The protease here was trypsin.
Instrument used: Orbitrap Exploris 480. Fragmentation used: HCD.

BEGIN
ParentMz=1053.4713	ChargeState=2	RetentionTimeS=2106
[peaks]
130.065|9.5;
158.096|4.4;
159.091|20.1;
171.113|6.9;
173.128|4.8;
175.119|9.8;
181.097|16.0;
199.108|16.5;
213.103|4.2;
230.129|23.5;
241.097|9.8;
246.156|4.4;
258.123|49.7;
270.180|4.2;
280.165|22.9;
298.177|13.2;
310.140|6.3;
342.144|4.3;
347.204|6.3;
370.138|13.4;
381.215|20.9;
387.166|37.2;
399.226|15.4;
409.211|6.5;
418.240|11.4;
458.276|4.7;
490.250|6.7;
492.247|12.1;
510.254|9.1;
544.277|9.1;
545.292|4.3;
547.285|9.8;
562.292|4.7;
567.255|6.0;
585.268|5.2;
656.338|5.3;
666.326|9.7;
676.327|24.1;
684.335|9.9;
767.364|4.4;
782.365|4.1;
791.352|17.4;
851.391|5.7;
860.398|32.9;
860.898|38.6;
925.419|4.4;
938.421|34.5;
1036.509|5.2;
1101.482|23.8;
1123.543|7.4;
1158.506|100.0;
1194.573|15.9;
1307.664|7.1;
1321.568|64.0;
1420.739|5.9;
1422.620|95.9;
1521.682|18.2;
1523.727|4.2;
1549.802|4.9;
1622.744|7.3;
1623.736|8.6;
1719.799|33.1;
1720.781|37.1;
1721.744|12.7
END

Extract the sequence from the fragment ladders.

The precursor ion at m/z 1053.4713 carries charge 2+, so its neutral mass is 2104.928 Da.

Stepping through the y ions from the C-terminus, beginning from water plus a proton (19.018):
y1 175.119: +156.101 = R
y2 246.156: +71.037 = A
y3 347.204: +101.048 = T
y4 418.240: +71.036 = A
y5 547.285: +129.045 = E
y6 676.327: +129.042 = E
y7 791.352: +115.025 = D
y8 938.421: +147.069 = F
y9 1101.482: +163.061 = Y
y10 1158.506: +57.024 = G
y11 1321.568: +163.062 = Y
y12 1422.620: +101.052 = T
y13 1521.682: +99.062 = V
y14 1622.744: +101.062 = T
y15 1719.799: +97.055 = P
Beyond the last y ion, up to the whole peptide (MH+): 386.14 = a stretch that the mass alone does not identify

b ladder from the N-terminus, baseline proton = 1.007:
b2 258.123: +257.116 = a mass that would fit A + W, or E + Q
b3 387.166: +129.043 = E
b5 585.268: +198.102 = a mass that would fit P + T
b6 684.335: +99.067 = V

Combined: {257.116}EPTVTYGYFDEEATAR. These steps give only the mass of each gap.

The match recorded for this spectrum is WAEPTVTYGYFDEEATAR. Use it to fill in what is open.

The gap of 257.116 is WA, calculated 257.116.
Peptide mass: 2104.938 Da (calculated).

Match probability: 90%
Ion assignments: 159.091 is immonium W; 171.113 is int. PT-CO; 175.119 is y1; 181.097 is int. PT-H2O; 199.108 is int. PT; 230.129 is a2; 246.156 is y2; 258.123 is b2; 280.165 is int. PTV-H2O; 298.177 is int. PTV; 347.204 is y3; 387.166 is b3; 399.226 is int. PTVT; 418.240 is y4; 547.285 is y5; 567.255 is b5-H2O; 585.268 is b5; 656.338 is a6; 666.326 is b6-H2O; 676.327 is y6; 684.335 is b6; 767.364 is b7-H2O; 791.352 is y7; 851.391 is y15-H2O++; 860.398 is y15++; 860.898 is y15++ iso1; 938.421 is y8; 1101.482 is y9; 1158.506 is y10; 1321.568 is y11; 1422.620 is y12; 1521.682 is y13; 1622.744 is y14; 1623.736 is y14 iso1; 1719.799 is y15
Likely co-fragmented peptide: ESNNIELIASENFTSPSVR, 2+, precursor 1054.01. Ions: 1036.509 is y9; 1123.543 is y10; 1194.573 is y11; 1307.664 is y12; 1420.739 is y13